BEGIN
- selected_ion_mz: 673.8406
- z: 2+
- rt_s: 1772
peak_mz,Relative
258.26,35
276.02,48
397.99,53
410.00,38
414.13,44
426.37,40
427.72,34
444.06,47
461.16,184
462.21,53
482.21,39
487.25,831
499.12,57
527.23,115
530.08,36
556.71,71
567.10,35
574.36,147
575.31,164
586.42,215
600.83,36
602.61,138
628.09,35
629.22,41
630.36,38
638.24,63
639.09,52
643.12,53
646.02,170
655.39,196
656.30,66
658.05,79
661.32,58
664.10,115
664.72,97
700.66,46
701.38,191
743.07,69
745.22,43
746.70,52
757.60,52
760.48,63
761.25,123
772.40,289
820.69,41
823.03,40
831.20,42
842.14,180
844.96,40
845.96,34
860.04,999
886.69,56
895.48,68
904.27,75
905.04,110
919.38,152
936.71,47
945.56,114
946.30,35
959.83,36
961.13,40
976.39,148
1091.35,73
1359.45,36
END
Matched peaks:
276.02  y2 +TR
487.25  y4 +PN
586.42  y5 +V
701.38  y6 +D
772.40  y7 +A
919.38  y8 +F
976.39  y9 +G
1091.35  y10 +D
602.61  y11²⁺ +L
638.24  y12²⁺ +A
575.31  b6
646.02  b7 +A
761.25  b8 +D
860.04  b9 +V
410.00  b5-H2O
628.09  b7-H2O
842.14  b9-H2O
664.72  precursor-H2O²⁺
Proposed sequence: AALDGFADVPNTR (confidence 0.99)
Monoisotopic mass: 1345.6626 Da; Cleavages seen: 10 of 12; Source protein: Threonine synthase (C8U37_11926, A0A2T5IDU3); Order not shown by the fragments: P10-N11, T12-R13

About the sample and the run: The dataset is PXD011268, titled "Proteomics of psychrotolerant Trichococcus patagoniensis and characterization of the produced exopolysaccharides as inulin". The biological source of the sample is Trichococcus patagoniensis. Sample conditions: strain: DSM 18806T; material: cells; treatment: growth at 30 °C; extract: French press lysate, in-gel tryptic digest; fraction: gel slice b. The digestion used trypsin. Note that the data were acquired on LTQ Orbitrap with CID fragmentation. Expect fragment mass errors of up to 0.5 m/z.